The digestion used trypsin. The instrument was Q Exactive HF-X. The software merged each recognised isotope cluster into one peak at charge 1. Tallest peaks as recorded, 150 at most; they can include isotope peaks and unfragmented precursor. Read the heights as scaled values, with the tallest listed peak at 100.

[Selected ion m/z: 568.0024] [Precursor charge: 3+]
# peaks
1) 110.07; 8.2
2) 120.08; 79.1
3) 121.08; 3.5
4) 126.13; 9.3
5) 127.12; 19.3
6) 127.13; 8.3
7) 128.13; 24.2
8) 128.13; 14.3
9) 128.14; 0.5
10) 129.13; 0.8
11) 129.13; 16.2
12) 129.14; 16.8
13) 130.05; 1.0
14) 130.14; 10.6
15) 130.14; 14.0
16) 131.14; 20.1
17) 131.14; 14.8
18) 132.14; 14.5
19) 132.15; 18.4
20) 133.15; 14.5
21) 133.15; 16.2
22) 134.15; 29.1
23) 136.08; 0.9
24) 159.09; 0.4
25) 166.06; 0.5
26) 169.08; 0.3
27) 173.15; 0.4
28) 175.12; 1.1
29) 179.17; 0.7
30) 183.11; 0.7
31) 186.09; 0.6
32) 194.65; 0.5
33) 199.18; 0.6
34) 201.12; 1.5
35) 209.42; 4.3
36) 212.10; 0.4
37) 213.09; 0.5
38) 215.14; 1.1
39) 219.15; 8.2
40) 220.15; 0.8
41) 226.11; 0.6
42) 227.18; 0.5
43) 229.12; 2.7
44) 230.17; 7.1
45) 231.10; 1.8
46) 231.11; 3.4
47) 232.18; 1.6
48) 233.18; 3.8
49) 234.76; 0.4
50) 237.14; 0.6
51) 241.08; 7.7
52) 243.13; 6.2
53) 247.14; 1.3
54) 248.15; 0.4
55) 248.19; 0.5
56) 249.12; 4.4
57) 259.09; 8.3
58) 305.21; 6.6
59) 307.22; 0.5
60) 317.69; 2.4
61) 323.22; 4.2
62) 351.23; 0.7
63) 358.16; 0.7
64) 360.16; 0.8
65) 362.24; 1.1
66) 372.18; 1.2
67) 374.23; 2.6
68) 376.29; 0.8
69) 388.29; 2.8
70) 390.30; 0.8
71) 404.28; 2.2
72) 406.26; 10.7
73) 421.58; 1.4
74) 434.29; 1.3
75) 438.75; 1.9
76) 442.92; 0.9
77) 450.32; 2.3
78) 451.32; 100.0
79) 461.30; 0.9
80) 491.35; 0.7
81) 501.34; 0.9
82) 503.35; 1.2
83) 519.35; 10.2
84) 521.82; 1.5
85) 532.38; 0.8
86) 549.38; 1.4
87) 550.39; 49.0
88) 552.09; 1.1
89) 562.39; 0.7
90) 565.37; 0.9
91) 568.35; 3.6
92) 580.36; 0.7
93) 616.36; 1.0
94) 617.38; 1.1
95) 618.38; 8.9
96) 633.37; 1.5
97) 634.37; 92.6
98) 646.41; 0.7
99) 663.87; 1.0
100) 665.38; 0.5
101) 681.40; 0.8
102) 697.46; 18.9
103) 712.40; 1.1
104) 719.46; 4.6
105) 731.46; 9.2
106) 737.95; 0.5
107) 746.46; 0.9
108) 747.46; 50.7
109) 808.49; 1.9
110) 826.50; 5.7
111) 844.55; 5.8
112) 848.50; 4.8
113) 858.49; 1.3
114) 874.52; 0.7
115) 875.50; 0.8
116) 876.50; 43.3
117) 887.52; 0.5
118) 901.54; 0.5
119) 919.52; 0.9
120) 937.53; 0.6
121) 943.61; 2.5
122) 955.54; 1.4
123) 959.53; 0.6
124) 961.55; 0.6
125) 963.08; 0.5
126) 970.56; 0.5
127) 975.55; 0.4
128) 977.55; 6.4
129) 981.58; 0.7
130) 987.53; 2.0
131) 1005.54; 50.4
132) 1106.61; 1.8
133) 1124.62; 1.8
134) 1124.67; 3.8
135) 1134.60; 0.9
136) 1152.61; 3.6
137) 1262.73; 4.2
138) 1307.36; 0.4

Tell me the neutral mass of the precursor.
With 1.00728 as the proton mass, (m/z − 1.00728) × 3 = 1700.985 Da.

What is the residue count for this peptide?
Peptide length = 9 residues.

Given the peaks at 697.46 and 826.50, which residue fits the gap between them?
Subtraction gives 129.04, which matches the residue mass of glutamate (E) (129.04).

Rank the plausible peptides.
[+304.2071]-TLDLEEFVK[+304.2071]
P(correct): 99%

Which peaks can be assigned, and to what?
mz,ion
120.08,F immonium
121.08,F immonium 13C
126.13,reporter ion
127.12,reporter ion
127.13,reporter ion
128.13,reporter ion
128.13,reporter ion
128.14,reporter ion
129.13,reporter ion
129.13,reporter ion
129.14,reporter ion
130.14,reporter ion
130.14,reporter ion
131.14,reporter ion
131.14,reporter ion
132.14,reporter ion
132.15,reporter ion
133.15,reporter ion
133.15,reporter ion
134.15,reporter ion
201.12,LD-CO internal
215.14,LE-CO internal
219.15,FV-CO internal
220.15,FV-CO internal 13C
229.12,LD internal
231.10,EE-CO internal
241.08,EE-H2O internal
243.13,LE internal
247.14,FV internal
248.15,FV internal 13C
259.09,EE internal
305.21,whole tag
358.16,DLE internal
372.18,LEE internal
406.26,b1
434.29,y1-NH3
451.32,y1
491.35,a2
501.34,b2-H2O
519.35,b2
532.38,y2-H2O
550.39,y2
616.36,b3-H2O
634.37,b3
697.46,y3
719.46,a4
747.46,b4
808.49,y4-H2O
826.50,y4
848.50,a5
858.49,b5-H2O
876.50,b5
937.53,y5-H2O
955.54,y5
977.55,a6
987.53,b6-H2O
1005.54,b6
1124.62,a7
1134.60,b7-H2O
1152.61,b7

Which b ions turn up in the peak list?
b1, b2, b3, b4, b5, b6 and b7.

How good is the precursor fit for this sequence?
Since the calculated m/z is 568.0021, the error works out to +0.5 ppm.

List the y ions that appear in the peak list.
y1, y2, y3, y4 and y5.